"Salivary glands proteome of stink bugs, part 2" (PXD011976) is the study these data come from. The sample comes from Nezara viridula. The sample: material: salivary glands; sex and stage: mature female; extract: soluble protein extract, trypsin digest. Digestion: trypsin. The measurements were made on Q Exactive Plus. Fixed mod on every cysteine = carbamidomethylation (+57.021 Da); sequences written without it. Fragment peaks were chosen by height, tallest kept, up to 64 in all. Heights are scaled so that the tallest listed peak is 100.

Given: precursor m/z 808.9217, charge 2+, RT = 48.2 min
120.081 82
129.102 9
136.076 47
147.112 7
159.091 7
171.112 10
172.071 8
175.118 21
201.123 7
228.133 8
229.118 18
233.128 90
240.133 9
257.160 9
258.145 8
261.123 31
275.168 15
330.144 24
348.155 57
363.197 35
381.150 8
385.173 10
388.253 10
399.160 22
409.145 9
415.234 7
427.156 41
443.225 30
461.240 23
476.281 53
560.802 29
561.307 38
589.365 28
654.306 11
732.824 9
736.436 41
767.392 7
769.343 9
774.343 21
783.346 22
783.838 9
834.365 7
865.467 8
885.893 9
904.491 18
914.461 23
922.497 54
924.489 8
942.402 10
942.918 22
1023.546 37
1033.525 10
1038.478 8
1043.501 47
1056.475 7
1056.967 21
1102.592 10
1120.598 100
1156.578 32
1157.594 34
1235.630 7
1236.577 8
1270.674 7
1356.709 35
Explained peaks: 147.112 is y1, 275.168 is y2, 388.253 is y3, 767.392 is y6, 914.461 is y7, 1043.501 is y8, 1156.578 is y9, 1356.709 is y11, 261.123 is b2, 348.155 is b3, 461.240 is b4, 129.102 is y1-H2O, 257.160 is y2-H2O, 258.145 is y2-NH3, 330.144 is b3-H2O, 443.225 is b4-H2O, 233.128 is a2, 120.081 is immonium F, 136.076 is immonium Y
Ranking:
  PYSLIEFDTYIQK (good)
Monoisotopic mass: 1615.8134 Da
Precursor mass error: +9.6 ppm
Matched intensity: 40%
Backbone bonds with an ion: 9 of 12
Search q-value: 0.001
Neutral mass: 1615.829 Da
Stretches of unproven order: P1-Y2, D8-Y10